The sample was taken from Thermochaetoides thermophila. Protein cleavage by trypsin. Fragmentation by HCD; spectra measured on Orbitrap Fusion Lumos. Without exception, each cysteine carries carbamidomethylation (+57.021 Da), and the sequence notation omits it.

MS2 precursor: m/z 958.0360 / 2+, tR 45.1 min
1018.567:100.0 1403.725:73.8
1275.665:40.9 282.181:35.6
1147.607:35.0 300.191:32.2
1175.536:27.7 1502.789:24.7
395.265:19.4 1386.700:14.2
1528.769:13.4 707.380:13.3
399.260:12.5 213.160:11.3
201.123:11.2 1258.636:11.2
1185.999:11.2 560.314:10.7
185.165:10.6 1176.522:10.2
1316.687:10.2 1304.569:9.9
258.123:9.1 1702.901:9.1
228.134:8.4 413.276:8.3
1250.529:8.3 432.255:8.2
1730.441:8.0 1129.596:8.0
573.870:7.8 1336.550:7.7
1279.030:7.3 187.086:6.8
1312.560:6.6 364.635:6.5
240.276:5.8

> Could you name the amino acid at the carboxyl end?
Arginine, symbol R.

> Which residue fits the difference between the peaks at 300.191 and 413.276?
Gap: 113.085 | Match: leucine or isoleucine (L/I) | Residue mass: 113.084

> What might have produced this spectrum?
#1 IVSLVQQEPTLFQGSIR - 99%

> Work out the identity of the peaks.
185.165 a2, 201.123 int. SL, 213.160 b2, 228.134 int. VQ, 282.181 b3-H2O, 300.191 b3, 395.265 b4-H2O, 399.260 int. VSLV, 413.276 b4, 432.255 y4, 560.314 y5, 707.380 y6, 1018.567 y9, 1129.596 y10-H2O, 1147.607 y10, 1258.636 y11-NH3, 1275.665 y11, 1386.700 y12-NH3, 1403.725 y12, 1502.789 y13, 1702.901 y15

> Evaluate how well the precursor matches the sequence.
Calculation gives m/z 958.0360, hence an error of 0.0 ppm.

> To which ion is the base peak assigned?
Peak at m/z 1018.567, assigned y9: the last 9 residues (PTLFQGSIR), charge 1+.

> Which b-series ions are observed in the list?
b2, b3 and b4.

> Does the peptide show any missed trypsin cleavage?
No site was missed.